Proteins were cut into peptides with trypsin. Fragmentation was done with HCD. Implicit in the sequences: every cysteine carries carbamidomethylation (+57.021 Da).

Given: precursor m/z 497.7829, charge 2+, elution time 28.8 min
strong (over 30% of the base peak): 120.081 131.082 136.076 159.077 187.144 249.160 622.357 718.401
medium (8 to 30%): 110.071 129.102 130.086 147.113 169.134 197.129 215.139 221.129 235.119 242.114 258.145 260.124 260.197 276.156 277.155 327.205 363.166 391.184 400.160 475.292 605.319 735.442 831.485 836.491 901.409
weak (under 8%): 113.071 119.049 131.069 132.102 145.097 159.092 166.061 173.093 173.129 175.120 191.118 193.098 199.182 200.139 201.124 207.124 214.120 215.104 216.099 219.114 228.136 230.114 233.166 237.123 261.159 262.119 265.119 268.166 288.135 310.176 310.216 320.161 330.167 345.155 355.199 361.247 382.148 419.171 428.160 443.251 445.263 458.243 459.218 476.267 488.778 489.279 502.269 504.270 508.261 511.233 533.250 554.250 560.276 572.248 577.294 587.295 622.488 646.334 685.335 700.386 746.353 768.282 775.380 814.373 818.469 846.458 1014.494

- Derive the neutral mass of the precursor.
  Applying (m/z − 1.00728) × 2 yields 993.551 Da.

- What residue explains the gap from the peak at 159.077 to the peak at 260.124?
  With a residue mass of 101.048, threonine (T) matches the gap of 101.047.

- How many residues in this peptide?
  Its length is 9 residues.

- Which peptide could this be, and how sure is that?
  SATIFNTLK
Estimated confidence: confident, 99%
Other possibilities: none close

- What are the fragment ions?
  131.082 is a2; 120.081 is imm(F); 622.357 is y5; 159.077 is b2; 147.113 is y1; 129.102 is y1-H2O; 836.491 is y7; 735.442 is y6; 130.086 is y1-NH3; 260.124 is b3; 242.114 is b3-H2O; 363.166 is int FNT; 260.197 is y2; 475.292 is y4; 361.247 is y3; 345.155 is int FNT-H2O; 445.263 is y8-H2O^2+; 502.269 is b5-H2O; 489.279 is parent-H2O^2+ isotope; 355.199 is b4-H2O; 488.778 is parent-H2O^2+

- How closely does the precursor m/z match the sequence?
  Referenced to the computed m/z of 497.7820, the error is +1.8 ppm.

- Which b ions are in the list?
  b2 and b3.

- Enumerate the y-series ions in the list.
  y1, y2, y3, y4, y5, y6 and y7.

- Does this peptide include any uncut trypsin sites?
  None.